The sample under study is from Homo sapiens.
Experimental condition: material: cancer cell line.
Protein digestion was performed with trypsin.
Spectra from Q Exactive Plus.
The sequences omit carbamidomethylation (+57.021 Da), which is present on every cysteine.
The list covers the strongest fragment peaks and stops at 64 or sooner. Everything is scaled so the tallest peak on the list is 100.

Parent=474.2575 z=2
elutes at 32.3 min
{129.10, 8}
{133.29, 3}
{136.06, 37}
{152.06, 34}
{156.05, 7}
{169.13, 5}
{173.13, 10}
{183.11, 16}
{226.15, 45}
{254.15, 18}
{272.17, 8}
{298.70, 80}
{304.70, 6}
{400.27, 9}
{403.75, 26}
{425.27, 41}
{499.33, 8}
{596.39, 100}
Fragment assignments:
ion	m/z
y(2) +PR	272.17
y(3) +K	400.27
y(4) +V	499.33
y(5) +P	596.39
y(5)++	298.70
b(3)-H3PO4	254.15
parent-H3PO4++	425.27
KP internal	226.15
Plausible peptides:
1. AS(ph)LPVKPR (very high)
Mods: phosphorylation on S2
Formula: C39H71N12O13P
Matched intensity: 67%
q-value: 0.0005
From protein: Ras association domain-containing protein 7 (RASSF7, Q02833)
Location: 110-117